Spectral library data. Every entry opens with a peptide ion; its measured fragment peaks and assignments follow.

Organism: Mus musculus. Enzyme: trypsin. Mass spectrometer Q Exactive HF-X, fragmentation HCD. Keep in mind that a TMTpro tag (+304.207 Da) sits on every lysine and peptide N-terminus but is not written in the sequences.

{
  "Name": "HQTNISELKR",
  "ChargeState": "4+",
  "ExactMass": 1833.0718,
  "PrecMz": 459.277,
  "moz": [110.072,140.071,141.102,158.093,169.097,175.119,185.092,186.124,200.140,207.643,212.103,213.088,216.098,221.641,230.154,230.171,233.181,251.204,253.143,271.672,285.670,305.215,309.120,313.191,327.189,336.194,360.757,371.203,375.697,379.218,384.210,384.700,388.288,393.215,414.279,425.278,427.246,442.274,450.766,451.321,455.020,455.270,468.794,525.337,530.328,540.963,552.980,570.332,573.845,582.358,590.395,632.882,688.398,696.911,721.409,775.445,779.457,888.529,892.543,1002.572,1006.585,1103.620,1107.633,1214.657],
  "rel": [44,4,5,4,5,29,5,13,6,100,4,5,6,33,43,4,7,4,5,9,34,33,5,8,14,13,9,4,4,4,10,8,7,14,40,4,6,99,5,6,10,5,37,18,6,5,5,6,4,23,6,25,11,9,4,12,6,5,4,10,6,11,6,5],
  "ion": ["immonium H","","","y1-NH3","","y1","","","","","","","int TN","b1++","","","","","","","b2++","cleaved tag","","","b3-H2O++","b3++","y3++","","","","b4-H2O++","b4-NH3++","","b4++","a1","y4++","","b1","","","parent-NH3++++","parent-NH3++++ isotope","y5++","y6++","","","","b2","y7-NH3++","y7++","y2-NH3","y8++","y9-NH3++","y9++","","","","","","","","","",""]
}
Conf.: 99%

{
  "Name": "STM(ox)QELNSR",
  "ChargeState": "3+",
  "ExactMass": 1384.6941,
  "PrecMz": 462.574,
  "moz": [110.072,112.087,115.087,118.105,136.071,136.076,158.093,167.056,167.082,175.119,183.113,197.129,207.125,212.104,219.117,229.141,233.181,235.119,245.125,258.109,262.152,297.185,302.664,305.216,311.665,349.684,350.185,352.700,359.029,359.168,364.253,364.689,376.194,386.696,388.290,392.247,408.707,423.557,429.562,430.270,449.270,451.322,457.273,465.301,475.286,475.316,489.279,490.260,493.296,530.808,561.300,576.334,589.364,600.310,618.322,640.333,698.397,703.409,711.343,729.353,746.381,763.466,795.412,796.414],
  "rel": [91,13,7,14,15,11,19,7,8,71,8,7,10,35,8,14,11,12,13,9,22,17,8,24,20,7,8,16,49,21,7,13,43,8,8,30,9,8,33,44,20,32,7,11,84,10,100,7,79,13,19,7,12,13,50,24,26,7,12,45,47,7,8,17],
  "ion": ["","immonium R-NH3","","","","","y1-NH3","","","y1","","","","","","","","","y2-NH3","int QE","y2","","","cleaved tag","","","","","","y3-NH3","a1","y6-H2O++","y3","","","b1","","","","","","","","a2","b2-H2O","","y4","","b2","","","b3-CH4SO","","y5-H2O","y5","b3","","","","y6-NH3","y6","","",""]
}
Conf.: 99%